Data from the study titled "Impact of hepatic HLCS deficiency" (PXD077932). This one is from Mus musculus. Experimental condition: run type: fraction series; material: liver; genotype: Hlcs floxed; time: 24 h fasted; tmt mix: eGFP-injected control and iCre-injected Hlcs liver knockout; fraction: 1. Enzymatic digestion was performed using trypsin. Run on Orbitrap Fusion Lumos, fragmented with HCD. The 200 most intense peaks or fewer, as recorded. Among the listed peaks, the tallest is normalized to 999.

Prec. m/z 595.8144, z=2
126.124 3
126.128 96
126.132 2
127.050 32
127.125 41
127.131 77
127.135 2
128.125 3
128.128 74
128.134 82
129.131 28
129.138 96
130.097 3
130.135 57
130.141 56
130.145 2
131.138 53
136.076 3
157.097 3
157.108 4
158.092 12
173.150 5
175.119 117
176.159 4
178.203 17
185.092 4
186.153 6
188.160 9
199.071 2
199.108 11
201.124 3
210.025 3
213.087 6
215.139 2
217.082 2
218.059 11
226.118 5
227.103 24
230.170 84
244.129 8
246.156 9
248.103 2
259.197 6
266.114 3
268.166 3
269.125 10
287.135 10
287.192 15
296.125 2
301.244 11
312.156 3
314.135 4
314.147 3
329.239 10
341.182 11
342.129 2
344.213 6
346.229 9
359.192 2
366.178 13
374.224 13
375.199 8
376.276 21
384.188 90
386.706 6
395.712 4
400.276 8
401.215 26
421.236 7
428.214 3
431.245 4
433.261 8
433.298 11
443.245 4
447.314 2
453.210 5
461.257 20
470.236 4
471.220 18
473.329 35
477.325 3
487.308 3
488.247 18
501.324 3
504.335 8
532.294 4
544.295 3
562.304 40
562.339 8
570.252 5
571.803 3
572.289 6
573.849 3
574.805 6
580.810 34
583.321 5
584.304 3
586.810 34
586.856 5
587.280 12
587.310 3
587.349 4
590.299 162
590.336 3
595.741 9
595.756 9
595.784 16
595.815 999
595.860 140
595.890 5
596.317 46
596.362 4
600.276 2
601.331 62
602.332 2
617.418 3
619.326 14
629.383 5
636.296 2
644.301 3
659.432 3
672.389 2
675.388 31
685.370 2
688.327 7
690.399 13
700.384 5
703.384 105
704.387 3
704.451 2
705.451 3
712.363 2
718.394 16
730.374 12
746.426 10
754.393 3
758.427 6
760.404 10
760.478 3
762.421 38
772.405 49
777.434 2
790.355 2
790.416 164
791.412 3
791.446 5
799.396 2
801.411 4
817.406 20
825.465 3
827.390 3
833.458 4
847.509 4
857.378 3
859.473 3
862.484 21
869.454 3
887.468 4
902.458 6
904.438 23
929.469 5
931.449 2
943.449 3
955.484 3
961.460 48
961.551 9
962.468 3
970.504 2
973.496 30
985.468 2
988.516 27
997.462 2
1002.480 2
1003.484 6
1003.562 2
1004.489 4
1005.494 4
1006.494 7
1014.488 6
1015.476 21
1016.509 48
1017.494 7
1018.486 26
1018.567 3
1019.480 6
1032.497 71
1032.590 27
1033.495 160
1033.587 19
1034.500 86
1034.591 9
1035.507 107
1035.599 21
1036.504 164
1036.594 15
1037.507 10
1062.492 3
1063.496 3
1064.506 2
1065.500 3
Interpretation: [+229.1629]-GSSELSPER
Estimated confidence: very high
Other candidates: -
Calculated monoisotopic mass: 1189.6142 Da
Explained intensity: 65%
Species: Mus musculus
Observed mass: 1189.614 Da
Assigned peaks: tag reporter at 126.124; tag reporter at 126.128; tag reporter at 126.132; tag reporter at 127.125; tag reporter at 127.131; tag reporter at 127.135; tag reporter at 128.125; tag reporter at 128.128; tag reporter at 128.134; tag reporter at 129.131; tag reporter at 129.138; tag reporter at 130.135; tag reporter at 130.141; tag reporter at 130.145; tag reporter at 131.138; int. SP-CO at 157.097; y1-H2O+ at 157.108; y1-NH3+ at 158.092; y1+ at 175.119; int. SP at 185.092; int. SE-H2O at 199.071; int. PE-CO at 199.108; int. LS at 201.124; int. SE at 217.082; int. PE at 227.103; cleaved tag at 230.170; a1+ at 259.197; y2-NH3+ at 287.135; b1+ at 287.192; int. SPE-H2O at 296.125; int. SPE at 314.135; a2+ at 346.229; b2+ at 374.224; y3-NH3+ at 384.188; y3+ at 401.215; a3+ at 433.261; b3-H2O+ at 443.245; b3+ at 461.257; y4-H2O+ at 470.236; y4-NH3+ at 471.220; y4+ at 488.247; a4+ at 562.304; b4-H2O+ at 572.289; y5-H2O+ at 583.321; y5-NH3+ at 584.304; p-H2O++ at 586.810; p-H2O++ iso1 at 587.310; b4+ at 590.299; p++ at 595.815; p++ iso1 at 596.317; y5+ at 601.331; y5+ iso1 at 602.332; a5+ at 675.388; b5-H2O+ at 685.370; b5+ at 703.384; b5+ iso1 at 704.387; y6-H2O+ at 712.363; y6+ at 730.374; a6+ at 762.421; b6-H2O+ at 772.405; b6+ at 790.416; b6+ iso1 at 791.412; y7-H2O+ at 799.396; y7+ at 817.406; a7+ at 859.473; b7-H2O+ at 869.454; b7+ at 887.468; y8+ at 904.438; a8+ at 988.516; b8+ at 1016.509